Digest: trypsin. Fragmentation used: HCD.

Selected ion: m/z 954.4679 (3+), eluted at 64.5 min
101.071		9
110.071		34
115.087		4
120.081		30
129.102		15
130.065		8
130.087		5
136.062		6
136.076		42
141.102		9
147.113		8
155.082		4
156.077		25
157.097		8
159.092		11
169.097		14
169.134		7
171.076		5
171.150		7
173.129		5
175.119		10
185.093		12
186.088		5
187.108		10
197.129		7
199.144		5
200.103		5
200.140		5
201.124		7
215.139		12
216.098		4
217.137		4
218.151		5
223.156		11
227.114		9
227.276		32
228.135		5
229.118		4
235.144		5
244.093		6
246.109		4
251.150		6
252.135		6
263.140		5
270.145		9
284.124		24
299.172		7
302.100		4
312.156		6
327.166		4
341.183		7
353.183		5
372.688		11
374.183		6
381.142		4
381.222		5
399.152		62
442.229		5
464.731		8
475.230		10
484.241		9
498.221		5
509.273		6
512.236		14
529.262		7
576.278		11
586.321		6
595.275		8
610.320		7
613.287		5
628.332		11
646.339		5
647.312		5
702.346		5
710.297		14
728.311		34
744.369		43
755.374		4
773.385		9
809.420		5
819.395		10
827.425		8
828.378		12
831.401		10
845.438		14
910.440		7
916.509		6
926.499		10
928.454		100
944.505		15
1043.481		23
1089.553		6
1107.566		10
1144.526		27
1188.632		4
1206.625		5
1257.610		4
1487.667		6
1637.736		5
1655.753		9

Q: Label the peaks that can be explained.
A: y1 (156.077), y2 (227.114), y3 (374.183), y4 (475.230), y5 (576.278), y6 (647.312), y7 (744.369), y7^2 (372.688), y8 (831.401), y9 (928.454), y9^2 (464.731), y10 (1043.481), y11 (1144.526), y12 (1257.610), y14 (1487.667), y16 (1655.753), y16^2 (828.378), b3 (246.109), b7 (646.339), b9 (845.438), b10 (944.505), b11 (1107.566), b12 (1206.625), y9-18 (910.440), y16-18 (1637.736), b4-18 (341.183), b5-18 (442.229), b6-18 (529.262), b7-18 (628.332), b9-18 (827.425), b10-18 (926.499), b11-18 (1089.553), b12-18 (1188.632), a10 (916.509), int. PA-28 (141.102), int. PS-28 (157.097), int. PA (169.097), int. VP-28 (169.134), int. SI-28 (173.129), int. PS (185.093), int. SV (187.108), int. VP (197.129), int. QA (200.103), int. VQ-28 (200.140), int. SI (201.124), int. IT (215.139), int. VQ (228.135), int. DL (229.118), int. VY-28 (235.144), int. PAT-18 (252.135), int. VY (263.140), int. PAT (270.145), int. PAD (284.124), int. VQA (299.172), int. ADD (302.100), int. PSPA (353.183), int. PADD (399.152), int. PADDL (512.236), int. PADDLT (613.287), imm Q (101.071), imm H (110.071), imm F (120.081), imm Y (136.076)

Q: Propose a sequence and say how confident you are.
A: TGSITSVQAVYVPADDLTDPSPATTFAH
Confidence: 99%
Alternative assignments: none close

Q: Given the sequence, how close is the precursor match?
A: The expected m/z is 954.4662, making the error +1.8 ppm.

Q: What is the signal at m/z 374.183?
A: m/z 374.183 is identified as y3, representing the last 3 residues (FAH), charge 1+.

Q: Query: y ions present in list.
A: y1, y2, y3, y4, y5, y6, y7, y8, y9, y10, y11, y12, y14 and y16.